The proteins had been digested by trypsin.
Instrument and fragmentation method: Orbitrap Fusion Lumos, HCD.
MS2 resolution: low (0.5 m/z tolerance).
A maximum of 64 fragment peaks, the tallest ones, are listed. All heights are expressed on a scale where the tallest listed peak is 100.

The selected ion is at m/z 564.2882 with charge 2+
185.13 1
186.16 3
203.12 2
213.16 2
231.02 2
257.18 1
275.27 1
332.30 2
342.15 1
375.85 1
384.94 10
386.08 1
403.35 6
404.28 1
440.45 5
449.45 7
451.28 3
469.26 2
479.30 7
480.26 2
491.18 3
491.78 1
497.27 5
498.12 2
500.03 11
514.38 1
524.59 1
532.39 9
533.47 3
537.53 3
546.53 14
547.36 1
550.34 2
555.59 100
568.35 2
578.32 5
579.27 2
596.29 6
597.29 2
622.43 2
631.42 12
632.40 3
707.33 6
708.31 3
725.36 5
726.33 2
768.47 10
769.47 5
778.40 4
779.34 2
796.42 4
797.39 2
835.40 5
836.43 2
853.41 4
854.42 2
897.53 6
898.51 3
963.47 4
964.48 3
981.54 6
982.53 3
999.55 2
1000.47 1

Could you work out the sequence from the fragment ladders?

The precursor is at m/z 564.2882, its charge is 2+, and its neutral mass is 1126.562 Da.

From the C-terminus, the y series, with water plus one proton (19.018) as its origin:
y2 275.27: +256.25 = a gap consistent with K/Q + K/Q
y3 332.30: +57.03 = G
y4 403.35: +71.05 = A
y5 532.39: +129.04 = E
y6 631.42: +99.03 = V
y7 768.47: +137.05 = H
y8 897.53: +129.06 = E
From the final y ion to the full peptide (MH+): 230.04 = possibly D + D, or E + T, or M + V

Stepping through the b ions from the N-terminus, beginning from a proton (1.007):
b 497.27: +496.26 = a stretch that the mass alone does not identify
b 596.29: +99.02 = V
b 725.36: +129.07 = E
b 796.42: +71.06 = A
b 853.41: +56.99 = G
Last b ion to MH+ minus water: 256.15 = a gap consistent with K/Q + K/Q

What the steps support is [230.04]EHVEAG[256.25]; they leave the rest open.

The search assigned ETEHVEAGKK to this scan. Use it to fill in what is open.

The gap of 230.04 is ET, calculated 230.090.
The gap of 256.25 is KK, calculated 256.190.
Whole peptide: calculated 1126.562 Da, measured 1126.562.

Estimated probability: 0.99
Fragment annotation:
555.59  p-18^2
631.42  y6
500.03  y9^2
768.47  y7
384.94  y7^2
532.39  y5
479.30  b4-18
449.45  y8^2
897.53  y8
707.33  b6-18
403.35  y4
596.29  b5
497.27  b4
578.32  b5-18
835.40  b8-18
769.47  y7 iso1
725.36  b6
853.41  b8
778.40  b7-18
963.47  b9-18
796.42  b7
632.40  y6 iso1
533.47  y5 iso1
898.51  y8 iso1
708.31  b6-18 iso1
213.16  b2-18
332.30  y3
836.43  b8-18 iso1
597.29  b5 iso1
854.42  b8 iso1
779.34  b7-18 iso1
797.39  b7 iso1
579.27  b5-18 iso1
726.33  b6 iso1
480.26  b4-18 iso1
498.12  b4 iso1
275.27  y2
404.28  y4 iso1